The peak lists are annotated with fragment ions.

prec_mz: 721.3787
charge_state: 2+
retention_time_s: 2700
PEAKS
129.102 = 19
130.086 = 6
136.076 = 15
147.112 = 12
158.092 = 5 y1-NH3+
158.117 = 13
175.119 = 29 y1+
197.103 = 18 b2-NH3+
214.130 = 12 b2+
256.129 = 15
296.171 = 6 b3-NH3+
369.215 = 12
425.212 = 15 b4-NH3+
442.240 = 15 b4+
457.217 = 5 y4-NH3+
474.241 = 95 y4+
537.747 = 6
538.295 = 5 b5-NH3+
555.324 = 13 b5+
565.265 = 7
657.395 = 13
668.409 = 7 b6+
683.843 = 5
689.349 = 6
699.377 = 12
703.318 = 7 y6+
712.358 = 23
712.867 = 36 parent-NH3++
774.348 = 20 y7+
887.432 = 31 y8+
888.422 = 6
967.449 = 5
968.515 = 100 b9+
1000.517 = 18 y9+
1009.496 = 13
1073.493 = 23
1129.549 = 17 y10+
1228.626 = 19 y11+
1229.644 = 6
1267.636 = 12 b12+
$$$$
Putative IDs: {"GRVEILANDQGNR": 0.50, "GRVEIIANDQGNR": 0.50}
These differ only by I and L, which have the same mass.
Measured neutral mass: 1440.743 Da

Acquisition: The sample derives from Homo sapiens. Conditions of this sample: run type: fraction series; strain: HEK293; material: cells; dose: 250 µg peptide; fraction: 05. Fragmentation = HCD.